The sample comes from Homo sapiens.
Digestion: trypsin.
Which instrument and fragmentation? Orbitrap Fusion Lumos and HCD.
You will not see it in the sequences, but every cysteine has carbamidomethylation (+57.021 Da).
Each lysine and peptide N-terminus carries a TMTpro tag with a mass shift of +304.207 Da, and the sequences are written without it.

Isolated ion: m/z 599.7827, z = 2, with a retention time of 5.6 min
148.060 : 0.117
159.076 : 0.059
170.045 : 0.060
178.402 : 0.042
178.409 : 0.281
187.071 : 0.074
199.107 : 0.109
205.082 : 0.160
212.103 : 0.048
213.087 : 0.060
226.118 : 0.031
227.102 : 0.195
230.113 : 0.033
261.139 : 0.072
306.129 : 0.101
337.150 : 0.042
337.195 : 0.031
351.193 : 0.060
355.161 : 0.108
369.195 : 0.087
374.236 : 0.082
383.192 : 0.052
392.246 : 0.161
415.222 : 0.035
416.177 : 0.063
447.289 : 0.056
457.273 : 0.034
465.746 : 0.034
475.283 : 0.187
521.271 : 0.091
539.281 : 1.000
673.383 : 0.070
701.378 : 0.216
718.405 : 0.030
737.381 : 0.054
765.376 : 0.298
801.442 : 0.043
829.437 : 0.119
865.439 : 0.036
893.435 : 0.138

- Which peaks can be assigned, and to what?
  148.06 = y1 | 159.08 = TG internal | 187.07 = y2-H2O | 199.11 = PE-CO internal | 205.08 = y2 | 212.10 = QT-H2O internal | 227.10 = PE internal | 230.11 = QT internal | 306.13 = y3 | 337.15 = PEQ-H2O internal | 355.16 = PEQ internal | 392.25 = b1 | 416.18 = y4-H2O | 475.28 = b2-CH4SO | 521.27 = b2-H2O | 539.28 = b2 | 701.38 = b4-CH4SO | 737.38 = a4 | 765.38 = b4 | 829.44 = b5-CH4SO | 865.44 = a5 | 893.44 = b5

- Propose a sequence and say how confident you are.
  * SM[+15.9949]PEQTGE (almost certain)

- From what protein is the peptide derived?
  Large ribosomal subunit protein eL30 (RPL30, P62888), residues 107 to 114.